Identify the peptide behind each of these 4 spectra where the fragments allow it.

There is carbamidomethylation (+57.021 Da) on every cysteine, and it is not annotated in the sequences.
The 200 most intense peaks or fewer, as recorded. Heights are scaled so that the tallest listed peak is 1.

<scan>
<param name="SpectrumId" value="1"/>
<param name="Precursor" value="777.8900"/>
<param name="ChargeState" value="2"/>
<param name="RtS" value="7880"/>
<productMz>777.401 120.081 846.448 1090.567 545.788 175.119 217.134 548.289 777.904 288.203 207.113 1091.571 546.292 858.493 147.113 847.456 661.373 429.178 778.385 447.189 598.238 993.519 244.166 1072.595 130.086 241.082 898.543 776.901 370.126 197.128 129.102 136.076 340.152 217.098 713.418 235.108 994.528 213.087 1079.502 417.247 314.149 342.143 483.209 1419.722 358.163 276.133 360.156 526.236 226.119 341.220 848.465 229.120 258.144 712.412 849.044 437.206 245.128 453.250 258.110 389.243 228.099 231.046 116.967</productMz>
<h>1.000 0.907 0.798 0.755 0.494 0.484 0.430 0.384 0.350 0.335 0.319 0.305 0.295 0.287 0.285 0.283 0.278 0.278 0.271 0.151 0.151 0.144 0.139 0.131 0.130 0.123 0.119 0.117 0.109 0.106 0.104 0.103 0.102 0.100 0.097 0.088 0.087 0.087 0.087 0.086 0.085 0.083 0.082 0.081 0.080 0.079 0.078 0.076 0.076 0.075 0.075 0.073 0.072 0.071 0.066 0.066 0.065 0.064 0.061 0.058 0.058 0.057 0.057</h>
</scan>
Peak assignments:
m/z 175.119: y1
m/z 288.203: y2
m/z 417.247: y3
m/z 548.289: y4
m/z 661.373: y5
m/z 846.448: y7
m/z 993.519: y8
m/z 1090.567: y9
m/z 545.788: y9++
m/z 213.087: b2-NH3
m/z 360.156: b3-NH3
m/z 447.189: b4-NH3
m/z 207.113: internal FS-CO
m/z 217.098: internal FS-H2O
m/z 217.134: internal PF-CO
m/z 235.108: internal FS
m/z 245.128: internal PF
m/z 120.081: Imm-F
m/z 546.292: y9++ M+1
m/z 847.456: y7 M+1
m/z 848.465: y7 M+2
m/z 994.528: y8 M+1
m/z 1091.571: y9 M+1
What it could be:
- QTFSPFGQIMEIR picked at isotope +1 (low)
- Q(deam)TFSPFGQIMEIR (low)
The 1 Da shift has two readings: isotope or deamidation.

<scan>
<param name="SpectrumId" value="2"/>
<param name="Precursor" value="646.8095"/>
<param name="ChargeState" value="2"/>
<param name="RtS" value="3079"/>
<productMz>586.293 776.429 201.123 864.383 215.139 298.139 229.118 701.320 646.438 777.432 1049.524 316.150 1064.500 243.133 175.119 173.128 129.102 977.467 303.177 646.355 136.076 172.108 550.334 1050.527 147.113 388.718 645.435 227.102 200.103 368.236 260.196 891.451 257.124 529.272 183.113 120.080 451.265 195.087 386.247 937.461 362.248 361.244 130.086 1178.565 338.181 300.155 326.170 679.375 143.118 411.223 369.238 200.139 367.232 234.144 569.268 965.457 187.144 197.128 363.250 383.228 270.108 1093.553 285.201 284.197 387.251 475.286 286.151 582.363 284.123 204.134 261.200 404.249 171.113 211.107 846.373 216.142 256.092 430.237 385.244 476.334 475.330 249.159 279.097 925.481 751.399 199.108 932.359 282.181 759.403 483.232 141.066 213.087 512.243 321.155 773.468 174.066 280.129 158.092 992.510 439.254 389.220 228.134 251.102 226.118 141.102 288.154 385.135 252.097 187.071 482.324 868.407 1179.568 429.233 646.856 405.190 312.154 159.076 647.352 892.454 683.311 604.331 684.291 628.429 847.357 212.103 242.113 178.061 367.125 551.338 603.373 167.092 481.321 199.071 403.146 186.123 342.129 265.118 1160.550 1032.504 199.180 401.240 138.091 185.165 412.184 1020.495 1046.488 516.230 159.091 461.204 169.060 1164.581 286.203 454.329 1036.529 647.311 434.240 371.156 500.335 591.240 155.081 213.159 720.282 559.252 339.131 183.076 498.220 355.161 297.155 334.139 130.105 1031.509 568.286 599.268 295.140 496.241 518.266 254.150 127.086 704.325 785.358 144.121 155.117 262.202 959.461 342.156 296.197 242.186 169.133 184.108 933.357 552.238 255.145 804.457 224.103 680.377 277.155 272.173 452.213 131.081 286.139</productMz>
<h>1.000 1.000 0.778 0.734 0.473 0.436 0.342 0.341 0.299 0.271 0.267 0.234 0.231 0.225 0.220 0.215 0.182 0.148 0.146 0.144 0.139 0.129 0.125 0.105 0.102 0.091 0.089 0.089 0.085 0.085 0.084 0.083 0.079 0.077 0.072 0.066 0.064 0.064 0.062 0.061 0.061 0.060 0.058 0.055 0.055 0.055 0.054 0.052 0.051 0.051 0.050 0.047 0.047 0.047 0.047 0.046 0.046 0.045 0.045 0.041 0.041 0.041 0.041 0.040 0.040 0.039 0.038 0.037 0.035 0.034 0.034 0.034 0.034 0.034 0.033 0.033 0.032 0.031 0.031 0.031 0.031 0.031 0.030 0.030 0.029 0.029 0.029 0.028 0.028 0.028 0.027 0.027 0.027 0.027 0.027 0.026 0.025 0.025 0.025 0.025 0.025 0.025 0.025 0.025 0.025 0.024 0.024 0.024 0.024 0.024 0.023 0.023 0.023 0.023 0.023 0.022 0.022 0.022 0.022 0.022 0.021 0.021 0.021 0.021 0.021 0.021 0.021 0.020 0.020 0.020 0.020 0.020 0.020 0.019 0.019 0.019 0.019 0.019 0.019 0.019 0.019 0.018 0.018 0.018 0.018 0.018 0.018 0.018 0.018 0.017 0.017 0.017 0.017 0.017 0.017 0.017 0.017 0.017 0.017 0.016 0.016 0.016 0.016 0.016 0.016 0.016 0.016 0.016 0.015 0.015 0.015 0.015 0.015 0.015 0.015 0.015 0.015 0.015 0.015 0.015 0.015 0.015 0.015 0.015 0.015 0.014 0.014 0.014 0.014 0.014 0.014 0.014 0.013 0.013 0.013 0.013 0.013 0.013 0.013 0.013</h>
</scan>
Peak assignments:
m/z 175.119: y1
m/z 303.177: y2
m/z 529.272: y4
m/z 586.293: y5
m/z 701.320: y6
m/z 864.383: y7
m/z 977.467: y8
m/z 1064.500: y9
m/z 229.118: b2
m/z 316.150: b3
m/z 429.233: b4
m/z 158.092: y1-NH3
m/z 286.151: y2-NH3
m/z 512.243: y4-NH3
m/z 568.286: y5-H2O
m/z 569.268: y5-NH3
m/z 683.311: y6-H2O
m/z 684.291: y6-NH3
m/z 342.156: y6-H2O++
m/z 846.373: y7-H2O
m/z 847.357: y7-NH3
m/z 959.461: y8-H2O
m/z 1046.488: y9-H2O
m/z 1160.550: y10-NH3
m/z 211.107: b2-H2O
m/z 298.139: b3-H2O
m/z 411.223: b4-H2O
m/z 201.123: a2
m/z 288.154: a3
m/z 401.240: a4
m/z 127.086: internal GP-CO
m/z 155.081: internal GP
m/z 199.108: internal PE-CO
m/z 227.102: internal PE
m/z 249.159: internal IY-CO
m/z 251.102: internal YD-CO
m/z 270.108: internal DGP
m/z 277.155: internal IY
m/z 279.097: internal YD
m/z 284.123: internal GPE
m/z 355.161: internal PEQ
m/z 412.184: internal GPEQ
m/z 136.076: Imm-Y
What it could be:
- N(deam)LSIYDGPEQR (very high)
Bonds covered: 8 of 10
Taxon: Homo sapiens

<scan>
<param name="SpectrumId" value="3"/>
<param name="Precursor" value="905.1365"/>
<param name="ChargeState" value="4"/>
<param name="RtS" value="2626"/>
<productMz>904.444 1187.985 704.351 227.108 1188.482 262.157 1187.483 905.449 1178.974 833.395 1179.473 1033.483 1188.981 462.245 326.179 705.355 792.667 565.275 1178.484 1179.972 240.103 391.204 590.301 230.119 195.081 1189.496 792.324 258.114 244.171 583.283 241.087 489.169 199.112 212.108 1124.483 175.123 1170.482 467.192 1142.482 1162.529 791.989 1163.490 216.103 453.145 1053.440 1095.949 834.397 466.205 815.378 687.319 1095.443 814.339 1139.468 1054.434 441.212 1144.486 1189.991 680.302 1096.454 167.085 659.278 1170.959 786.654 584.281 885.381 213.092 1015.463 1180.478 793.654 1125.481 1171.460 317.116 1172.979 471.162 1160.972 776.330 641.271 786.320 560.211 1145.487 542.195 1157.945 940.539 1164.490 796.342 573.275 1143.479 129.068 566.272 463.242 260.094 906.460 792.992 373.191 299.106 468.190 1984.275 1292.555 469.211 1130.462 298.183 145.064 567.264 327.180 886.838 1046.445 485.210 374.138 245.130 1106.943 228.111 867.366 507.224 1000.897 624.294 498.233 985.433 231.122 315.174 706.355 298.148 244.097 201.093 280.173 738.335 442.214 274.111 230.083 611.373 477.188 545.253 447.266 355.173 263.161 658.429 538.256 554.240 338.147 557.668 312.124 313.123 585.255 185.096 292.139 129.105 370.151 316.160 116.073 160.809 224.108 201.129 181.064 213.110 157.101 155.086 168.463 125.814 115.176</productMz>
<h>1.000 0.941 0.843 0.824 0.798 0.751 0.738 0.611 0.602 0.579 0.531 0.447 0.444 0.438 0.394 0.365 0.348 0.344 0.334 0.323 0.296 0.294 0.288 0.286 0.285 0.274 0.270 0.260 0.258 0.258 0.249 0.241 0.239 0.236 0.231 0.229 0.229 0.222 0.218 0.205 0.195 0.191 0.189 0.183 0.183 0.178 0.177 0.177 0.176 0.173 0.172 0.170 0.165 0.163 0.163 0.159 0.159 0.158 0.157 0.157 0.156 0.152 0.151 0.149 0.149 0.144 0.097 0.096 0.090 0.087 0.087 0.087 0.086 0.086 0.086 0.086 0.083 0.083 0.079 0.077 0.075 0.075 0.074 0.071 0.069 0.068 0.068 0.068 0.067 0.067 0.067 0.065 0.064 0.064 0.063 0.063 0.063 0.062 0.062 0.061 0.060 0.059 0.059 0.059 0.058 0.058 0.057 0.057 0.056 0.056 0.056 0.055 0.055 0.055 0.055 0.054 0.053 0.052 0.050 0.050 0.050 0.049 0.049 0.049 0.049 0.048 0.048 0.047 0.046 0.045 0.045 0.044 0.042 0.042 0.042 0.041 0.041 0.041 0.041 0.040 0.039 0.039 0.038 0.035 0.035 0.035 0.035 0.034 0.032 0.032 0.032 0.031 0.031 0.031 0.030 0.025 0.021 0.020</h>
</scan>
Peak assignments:
m/z 590.301: y5
m/z 796.342: b7
m/z 687.319: y6-NH3
m/z 815.378: y7-H2O
m/z 1015.463: y9-H2O
m/z 1144.486: y10-H2O
m/z 1095.443: b11-NH3
m/z 1096.454: b11-NH3 M+1
m/z 1145.487: y10-H2O M+1
What it could be:
- (ac)-QEPEVNGGSGDAVPSGNEVSENMEEEAENQAESR (low)

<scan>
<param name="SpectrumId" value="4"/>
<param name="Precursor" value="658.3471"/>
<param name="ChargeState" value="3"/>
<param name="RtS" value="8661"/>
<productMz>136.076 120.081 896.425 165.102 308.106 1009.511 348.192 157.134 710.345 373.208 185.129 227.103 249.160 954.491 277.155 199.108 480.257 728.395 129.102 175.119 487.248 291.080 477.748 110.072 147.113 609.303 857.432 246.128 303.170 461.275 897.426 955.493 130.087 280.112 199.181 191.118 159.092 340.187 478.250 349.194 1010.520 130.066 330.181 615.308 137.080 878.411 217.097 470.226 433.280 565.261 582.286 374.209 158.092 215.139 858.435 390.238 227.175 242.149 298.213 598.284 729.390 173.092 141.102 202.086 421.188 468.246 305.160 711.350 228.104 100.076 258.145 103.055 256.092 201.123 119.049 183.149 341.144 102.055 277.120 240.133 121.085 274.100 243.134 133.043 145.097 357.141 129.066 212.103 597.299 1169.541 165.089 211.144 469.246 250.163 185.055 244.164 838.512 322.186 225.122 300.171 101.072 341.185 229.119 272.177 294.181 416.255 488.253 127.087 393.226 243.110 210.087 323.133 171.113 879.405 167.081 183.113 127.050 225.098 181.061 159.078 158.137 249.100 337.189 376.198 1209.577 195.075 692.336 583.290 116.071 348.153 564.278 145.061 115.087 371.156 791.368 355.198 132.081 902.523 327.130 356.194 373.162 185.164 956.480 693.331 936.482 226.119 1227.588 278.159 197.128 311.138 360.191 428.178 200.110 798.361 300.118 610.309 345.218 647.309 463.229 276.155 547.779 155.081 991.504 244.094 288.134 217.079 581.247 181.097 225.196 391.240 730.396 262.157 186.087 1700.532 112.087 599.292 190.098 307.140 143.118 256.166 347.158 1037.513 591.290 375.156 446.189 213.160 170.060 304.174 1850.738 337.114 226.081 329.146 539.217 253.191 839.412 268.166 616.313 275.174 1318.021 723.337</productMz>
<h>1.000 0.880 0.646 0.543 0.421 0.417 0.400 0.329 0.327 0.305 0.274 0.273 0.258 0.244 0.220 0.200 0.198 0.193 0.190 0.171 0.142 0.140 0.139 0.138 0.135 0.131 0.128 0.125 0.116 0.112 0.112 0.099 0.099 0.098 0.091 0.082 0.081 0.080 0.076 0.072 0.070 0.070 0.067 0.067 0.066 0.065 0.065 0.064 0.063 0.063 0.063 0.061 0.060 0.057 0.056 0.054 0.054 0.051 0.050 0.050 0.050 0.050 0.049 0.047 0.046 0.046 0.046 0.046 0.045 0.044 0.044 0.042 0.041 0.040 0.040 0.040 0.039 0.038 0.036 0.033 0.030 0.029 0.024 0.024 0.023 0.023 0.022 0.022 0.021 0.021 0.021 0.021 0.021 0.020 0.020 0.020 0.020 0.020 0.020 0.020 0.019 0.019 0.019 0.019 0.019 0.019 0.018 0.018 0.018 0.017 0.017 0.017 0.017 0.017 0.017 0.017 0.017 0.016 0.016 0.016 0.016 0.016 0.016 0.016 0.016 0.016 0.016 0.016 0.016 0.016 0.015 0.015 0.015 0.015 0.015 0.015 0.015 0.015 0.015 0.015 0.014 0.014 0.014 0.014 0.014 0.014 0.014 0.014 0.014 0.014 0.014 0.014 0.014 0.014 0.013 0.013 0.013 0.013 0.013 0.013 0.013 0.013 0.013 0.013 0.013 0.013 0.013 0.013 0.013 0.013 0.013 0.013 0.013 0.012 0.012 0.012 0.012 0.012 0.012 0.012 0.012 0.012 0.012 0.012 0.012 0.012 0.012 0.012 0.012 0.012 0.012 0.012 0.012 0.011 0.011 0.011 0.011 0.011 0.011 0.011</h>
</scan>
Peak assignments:
m/z 147.113: y1
m/z 276.155: y2
m/z 373.208: y3
m/z 487.248: y4
m/z 615.308: y5
m/z 728.395: y6
m/z 857.432: y7
m/z 954.491: y8
m/z 477.748: y8++
m/z 1227.588: y11
m/z 185.129: b2
m/z 348.192: b3
m/z 461.275: b4
m/z 129.102: y1-H2O
m/z 130.087: y1-NH3
m/z 258.145: y2-H2O
m/z 130.066: y2-NH3++
m/z 355.198: y3-H2O
m/z 470.226: y4-NH3
m/z 597.299: y5-H2O
m/z 598.284: y5-NH3
m/z 936.482: y8-H2O
m/z 547.779: y10-H2O++
m/z 1209.577: y11-H2O
m/z 330.181: b3-H2O
m/z 157.134: a2
m/z 433.280: a4
m/z 298.213: internal LIA
m/z 323.133: internal NPE-H2O
m/z 340.187: internal PEL
m/z 341.144: internal NPE
m/z 356.194: internal LQN
m/z 371.156: internal N(deam)GTP
m/z 390.238: internal LYL
m/z 468.246: internal PELQ
m/z 582.286: internal PELQN
m/z 101.072: Imm-Q
m/z 102.055: Imm-E
m/z 136.076: Imm-Y
m/z 137.080: Imm-Y M+1
m/z 158.137: a2 M+1
m/z 349.194: b3 M+1
m/z 374.209: y3 M+1
m/z 391.240: internal LYL M+1
m/z 469.246: internal PELQ M+1
m/z 478.250: y8++ M+1
m/z 488.253: y4 M+1
m/z 583.290: internal PELQN M+1
m/z 599.292: y5-NH3 M+1
m/z 616.313: y5 M+1
m/z 858.435: y7 M+1
m/z 955.493: y8 M+1
What it could be:
- ALYLIATN(deam)GTPELQNPEK (very high)
Bonds covered: 12 of 17

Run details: The specimen is from Homo sapiens. Proteolysis: trypsin. Fragmentation type: HCD.